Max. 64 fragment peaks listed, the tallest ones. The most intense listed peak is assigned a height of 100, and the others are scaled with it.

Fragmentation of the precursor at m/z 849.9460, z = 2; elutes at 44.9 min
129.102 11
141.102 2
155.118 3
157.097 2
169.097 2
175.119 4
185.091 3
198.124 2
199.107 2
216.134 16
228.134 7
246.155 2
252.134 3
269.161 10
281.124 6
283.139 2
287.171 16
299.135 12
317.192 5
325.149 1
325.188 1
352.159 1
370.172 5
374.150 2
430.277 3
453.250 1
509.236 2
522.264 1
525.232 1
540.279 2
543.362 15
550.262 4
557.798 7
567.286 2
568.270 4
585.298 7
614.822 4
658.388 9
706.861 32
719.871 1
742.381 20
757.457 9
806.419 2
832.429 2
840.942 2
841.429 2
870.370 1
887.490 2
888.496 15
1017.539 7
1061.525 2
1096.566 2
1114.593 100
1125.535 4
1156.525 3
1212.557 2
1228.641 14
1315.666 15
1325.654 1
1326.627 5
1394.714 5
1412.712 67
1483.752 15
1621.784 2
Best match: SKAPSNPEMVDLIAAR [99%]
Chemical formula: C72H123N21O24S; Calculated mass: 1697.8771 Da; Intensity explained: 87%; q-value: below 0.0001; Protein: ATP phosphoribosyltransferase (SMACR_02770, A0A8S8ZZE3); Position in protein: 237-252
Fragment annotation:
129.102 11 ?
141.102 2 int. AP-CO
155.118 3 ?
157.097 2 int. PS-CO
169.097 2 int. AP
175.119 4 y1
185.091 3 int. PS
198.124 2 b2-H2O
199.107 2 b2-NH3
216.134 16 b2
228.134 7 ?
246.155 2 y2
252.134 3 ?
269.161 10 b3-H2O
281.124 6 int. PSN-H2O
283.139 2 ?
287.171 16 b3
299.135 12 int. PSN
317.192 5 y3
325.149 1 ?
325.188 1 ?
352.159 1 ?
370.172 5 int. APSN
374.150 2 ?
430.277 3 y4
453.250 1 b5-H2O
509.236 2 ?
522.264 1 ?
525.232 1 int. PSNPE
540.279 2 ?
543.362 15 y5
550.262 4 ?
557.798 7 y10(2+)
567.286 2 b6-H2O
568.270 4 b6-NH3
585.298 7 b6
614.822 4 y11(2+)
658.388 9 y6
706.861 32 y13(2+)
719.871 1 ?
742.381 20 y14(2+)
757.457 9 y7
806.419 2 ?
832.429 2 ?
840.942 2 precursor-H2O(2+)
841.429 2 precursor-NH3(2+)
870.370 1 ?
887.490 2 ?
888.496 15 y8
1017.539 7 y9
1061.525 2 ?
1096.566 2 ?
1114.593 100 y10
1125.535 4 ?
1156.525 3 b11
1212.557 2 ?
1228.641 14 y11
1315.666 15 y12
1325.654 1 ?
1326.627 5 ?
1394.714 5 y13-H2O
1412.712 67 y13
1483.752 15 y14
1621.784 2 ?

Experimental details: The specimen is from Sordaria macrospora. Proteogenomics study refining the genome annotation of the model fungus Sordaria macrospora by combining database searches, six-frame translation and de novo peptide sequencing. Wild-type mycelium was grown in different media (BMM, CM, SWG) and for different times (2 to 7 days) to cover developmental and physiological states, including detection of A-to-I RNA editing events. Sample conditions: strain: R19027 (wild type); genotype: wild type; genome: PRJNA391581; material: mycelium; time: 7 days; medium: BMM liquid medium; method: trypsin digestion, pH 8. The protease used was trypsin.